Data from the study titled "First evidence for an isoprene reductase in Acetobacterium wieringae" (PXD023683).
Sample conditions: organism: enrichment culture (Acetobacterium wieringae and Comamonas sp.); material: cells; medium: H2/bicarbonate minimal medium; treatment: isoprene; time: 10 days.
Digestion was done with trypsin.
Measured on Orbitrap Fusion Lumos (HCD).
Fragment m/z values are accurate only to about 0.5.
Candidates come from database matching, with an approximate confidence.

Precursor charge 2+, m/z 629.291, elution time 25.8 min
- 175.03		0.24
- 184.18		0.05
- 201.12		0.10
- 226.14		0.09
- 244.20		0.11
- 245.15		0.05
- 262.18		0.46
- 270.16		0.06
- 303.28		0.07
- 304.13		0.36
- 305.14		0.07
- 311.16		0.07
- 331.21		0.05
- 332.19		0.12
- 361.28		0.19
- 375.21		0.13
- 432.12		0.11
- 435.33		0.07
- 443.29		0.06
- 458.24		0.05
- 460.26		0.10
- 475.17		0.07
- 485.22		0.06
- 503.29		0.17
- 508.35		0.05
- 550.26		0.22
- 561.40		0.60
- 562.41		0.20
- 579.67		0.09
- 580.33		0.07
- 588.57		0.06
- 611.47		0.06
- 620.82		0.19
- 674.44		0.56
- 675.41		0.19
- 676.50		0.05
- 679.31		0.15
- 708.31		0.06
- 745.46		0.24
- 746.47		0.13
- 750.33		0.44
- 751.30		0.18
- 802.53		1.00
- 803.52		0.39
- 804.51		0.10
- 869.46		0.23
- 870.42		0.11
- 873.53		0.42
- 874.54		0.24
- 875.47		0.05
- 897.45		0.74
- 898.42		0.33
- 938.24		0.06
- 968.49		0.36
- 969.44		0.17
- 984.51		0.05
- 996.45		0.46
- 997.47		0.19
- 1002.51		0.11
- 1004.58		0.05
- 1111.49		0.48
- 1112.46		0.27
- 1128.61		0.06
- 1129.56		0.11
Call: YRDDEAFVDK
Estimated confidence: very strong
Modified residues: none
Molecular formula: C55H80N14O20
Intensity explained: 36%
Backbone bonds with an ion: 7 of 9
Measured neutral mass: 1256.567 Da
What each peak is:
- 175.03		0.24 none
- 184.18		0.05 none
- 201.12		0.10 none
- 226.14		0.09 none
- 244.20		0.11 y2-H2O
- 245.15		0.05 none
- 262.18		0.46 y2
- 270.16		0.06 none
- 303.28		0.07 b2-NH3
- 304.13		0.36 none
- 305.14		0.07 none
- 311.16		0.07 none
- 331.21		0.05 none
- 332.19		0.12 none
- 361.28		0.19 y3
- 375.21		0.13 none
- 432.12		0.11 none
- 435.33		0.07 b3
- 443.29		0.06 none
- 458.24		0.05 none
- 460.26		0.10 none
- 475.17		0.07 none
- 485.22		0.06 none
- 503.29		0.17 none
- 508.35		0.05 y4
- 550.26		0.22 b4
- 561.40		0.60 none
- 562.41		0.20 none
- 579.67		0.09 none
- 580.33		0.07 none
- 588.57		0.06 none
- 611.47		0.06 none
- 620.82		0.19 none
- 674.44		0.56 none
- 675.41		0.19 none
- 676.50		0.05 none
- 679.31		0.15 b5
- 708.31		0.06 y6
- 745.46		0.24 none
- 746.47		0.13 none
- 750.33		0.44 b6
- 751.30		0.18 b6 M+1
- 802.53		1.00 none
- 803.52		0.39 none
- 804.51		0.10 none
- 869.46		0.23 none
- 870.42		0.11 none
- 873.53		0.42 none
- 874.54		0.24 none
- 875.47		0.05 none
- 897.45		0.74 b7
- 898.42		0.33 b7 M+1
- 938.24		0.06 none
- 968.49		0.36 none
- 969.44		0.17 none
- 984.51		0.05 none
- 996.45		0.46 b8
- 997.47		0.19 b8 M+1
- 1002.51		0.11 none
- 1004.58		0.05 none
- 1111.49		0.48 b9
- 1112.46		0.27 b9 M+1
- 1128.61		0.06 none
- 1129.56		0.11 none